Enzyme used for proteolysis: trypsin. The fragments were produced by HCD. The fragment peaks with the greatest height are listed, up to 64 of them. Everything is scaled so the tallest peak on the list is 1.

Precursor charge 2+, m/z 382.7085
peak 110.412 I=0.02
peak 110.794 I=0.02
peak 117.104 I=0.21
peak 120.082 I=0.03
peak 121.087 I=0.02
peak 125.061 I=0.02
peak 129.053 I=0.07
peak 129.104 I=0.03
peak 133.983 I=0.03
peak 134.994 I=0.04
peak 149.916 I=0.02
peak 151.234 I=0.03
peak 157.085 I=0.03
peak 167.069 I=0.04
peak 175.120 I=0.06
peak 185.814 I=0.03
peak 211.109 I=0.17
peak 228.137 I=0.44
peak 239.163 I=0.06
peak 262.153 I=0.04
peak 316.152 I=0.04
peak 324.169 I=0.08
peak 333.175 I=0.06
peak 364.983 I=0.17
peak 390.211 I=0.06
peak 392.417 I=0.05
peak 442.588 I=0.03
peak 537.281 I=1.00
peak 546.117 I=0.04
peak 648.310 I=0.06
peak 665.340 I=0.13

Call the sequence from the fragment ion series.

From precursor m/z 382.7085 and charge 2+, the neutral mass comes to 763.402 Da.

y series, read from the C-terminus, starting from water plus a proton (19.018):
y1 175.120: +156.102 = R
y2 262.153: +87.033 = S
y3 390.211: +128.058 = Q
y4 537.281: +147.070 = F
y5 665.340: +128.059 = Q
The last y ion falls 99.07 short of MH+, which corresponds to V

The peptide assignment is VQFQSR, for which the calculated mass is 763.398 Da.

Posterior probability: 0.99
Fragment ions: 120.08 [imm F]; 175.12 [y1]; 211.11 [b2-NH3]; 228.14 [b2]; 262.15 [y2]; 324.17 [y5-H2O²⁺]; 333.18 [y5²⁺]; 390.21 [y3]; 537.28 [y4]; 648.31 [y5-NH3]; 665.34 [y5]